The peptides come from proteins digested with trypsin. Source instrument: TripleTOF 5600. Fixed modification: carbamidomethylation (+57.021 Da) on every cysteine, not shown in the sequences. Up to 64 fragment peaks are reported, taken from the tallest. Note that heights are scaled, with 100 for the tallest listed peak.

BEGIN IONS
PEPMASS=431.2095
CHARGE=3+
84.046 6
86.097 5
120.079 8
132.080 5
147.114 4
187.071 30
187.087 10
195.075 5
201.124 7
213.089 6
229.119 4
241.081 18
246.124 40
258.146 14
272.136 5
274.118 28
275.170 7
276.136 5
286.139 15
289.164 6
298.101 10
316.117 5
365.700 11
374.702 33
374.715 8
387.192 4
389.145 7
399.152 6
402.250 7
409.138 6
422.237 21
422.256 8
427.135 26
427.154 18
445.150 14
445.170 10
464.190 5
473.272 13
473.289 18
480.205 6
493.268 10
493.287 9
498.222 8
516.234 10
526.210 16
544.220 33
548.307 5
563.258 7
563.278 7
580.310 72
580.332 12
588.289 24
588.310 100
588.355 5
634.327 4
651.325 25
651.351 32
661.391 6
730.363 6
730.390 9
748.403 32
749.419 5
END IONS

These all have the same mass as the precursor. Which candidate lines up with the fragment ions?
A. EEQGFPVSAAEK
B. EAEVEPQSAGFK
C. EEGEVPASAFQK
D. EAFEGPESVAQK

The answer is C.

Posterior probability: 99%
Peak labels:
- y5, 580.310
- b5, 544.220
- y7++, 374.702
- y6, 651.351
- y7, 748.403
- int EG, 187.071
- y3, 422.237
- b4-H2O, 427.154
- b2-H2O, 241.081
- b5-H2O, 526.210
- int GEV, 286.139
- b4, 445.150
- y2-NH3, 258.146
- y7-H2O++, 365.700
- y4, 493.268
- b3-H2O, 298.101
- y7-H2O, 730.390
- imm F, 120.079
- y5-NH3, 563.278
- int EV-CO, 201.124
- y2, 275.170
- b3, 316.117
- y6-NH3, 634.327
- int EV, 229.119
- y1, 147.114